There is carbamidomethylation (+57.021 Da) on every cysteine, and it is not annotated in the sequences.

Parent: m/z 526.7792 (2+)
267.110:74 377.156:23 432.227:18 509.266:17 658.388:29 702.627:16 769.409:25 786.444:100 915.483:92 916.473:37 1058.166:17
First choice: HEQLLQER
Reliability: almost certain
Other candidates: none
Mods: none
Chemical formula: C44H73N15O15
Calculated mass: 1051.5411 Da
From protein: Glycerol-3-phosphate transporter (glpT, P08194)
Position in protein: 442-449
Species: Escherichia coli
Order not fixed by the main ion series: Q6-R8
Peak annotations: {"b2": 267.110, "b3-H2O": 377.156, "y3": 432.227, "y5": 658.388, "y6-NH3": 769.409, "y6": 786.444, "y7": 915.483}

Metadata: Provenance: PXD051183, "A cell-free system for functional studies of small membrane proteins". The sample originates from Escherichia coli. Small bacterial membrane proteins (MgrB, SafA, AcrZ) were made in a cell-free transcription-translation system with lipid sponge droplets, and their function was tested. The FLAG-tagged proteins were used as bait in in vitro co-immunoprecipitations with detergent-solubilized E. coli membranes from the matching knockout strains, or with purified PhoQ, and the bound proteins were identified by shotgun proteomics. Recorded for this sample: extract: anti-FLAG magnetic bead pull-down. The protease here was trypsin. Data were collected on Orbitrap Exploris 480.